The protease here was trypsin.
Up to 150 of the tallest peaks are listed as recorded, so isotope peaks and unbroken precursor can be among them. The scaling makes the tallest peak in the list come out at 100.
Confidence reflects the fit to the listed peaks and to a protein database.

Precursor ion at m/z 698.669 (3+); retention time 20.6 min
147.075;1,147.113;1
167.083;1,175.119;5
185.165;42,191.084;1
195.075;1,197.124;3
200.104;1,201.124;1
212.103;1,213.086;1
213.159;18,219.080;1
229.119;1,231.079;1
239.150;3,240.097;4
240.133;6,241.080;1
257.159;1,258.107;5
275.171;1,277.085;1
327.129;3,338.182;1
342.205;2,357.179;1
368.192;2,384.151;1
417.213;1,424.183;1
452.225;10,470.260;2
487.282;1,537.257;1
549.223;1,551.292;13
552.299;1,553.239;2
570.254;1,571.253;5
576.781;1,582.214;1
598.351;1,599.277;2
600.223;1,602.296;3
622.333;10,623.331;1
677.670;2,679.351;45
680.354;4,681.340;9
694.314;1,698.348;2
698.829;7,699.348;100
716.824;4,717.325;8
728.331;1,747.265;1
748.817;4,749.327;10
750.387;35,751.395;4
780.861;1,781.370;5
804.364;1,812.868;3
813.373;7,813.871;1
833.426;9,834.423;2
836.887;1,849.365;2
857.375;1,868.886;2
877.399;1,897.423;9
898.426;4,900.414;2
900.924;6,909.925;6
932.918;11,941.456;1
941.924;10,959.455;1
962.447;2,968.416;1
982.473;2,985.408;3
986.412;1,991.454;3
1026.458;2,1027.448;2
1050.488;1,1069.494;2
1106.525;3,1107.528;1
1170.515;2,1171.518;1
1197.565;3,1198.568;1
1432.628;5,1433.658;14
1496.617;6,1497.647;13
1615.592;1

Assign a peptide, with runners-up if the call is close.
LVEQKPGGDGSEM(+15.99)AGAVNYR
Match confidence: 0.99

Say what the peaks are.
y1+ = 175.12 | a2+ = 185.17 | int(M(+15.99)A-CO) = 191.08 | int(AGA) = 200.10 | int(VE-CO) = 201.12 | int(PGG) = 212.10 | b2+ = 213.16 | int(M(+15.99)A) = 219.08 | int(VE) = 229.12 | int(EQ-H2O) = 240.10 | int(QK) = 257.16 | int(EQ) = 258.11 | int(EM(+15.99)) = 277.09 | int(PGGD) = 327.13 | y2+ = 338.18 | b3+ = 342.21 | int(PGGDG) = 384.15 | y3+ = 452.23 | b4+ = 470.26 | y4+ = 551.29 | y4+ iso1 = 552.30 | b5+ = 598.35 | y5+ = 622.33 | y5+ iso1 = 623.33 | y6+ = 679.35 | y6+ iso1 = 680.35 | y15-CH4SO++ = 716.82 | b15-NH3++ = 728.33 | y15++ = 748.82 | y7+ = 750.39 | y7+ iso1 = 751.40 | y16-NH3++ = 804.36 | y16++ = 812.87 | b17-NH3++ = 813.37 | b17-NH3++ iso1 = 813.87 | y8-CH4SO+ = 833.43 | y8-CH4SO+ iso1 = 834.42 | y8+ = 897.42 | y8+ iso1 = 898.43 | y18-NH3++ = 932.92 | y9+ = 1026.46 | y11-CH4SO+ = 1106.53 | y11-CH4SO+ iso1 = 1107.53 | y11+ = 1170.52 | y11+ iso1 = 1171.52 | b12+ = 1197.57 | b12+ iso1 = 1198.57 | y15+ = 1496.62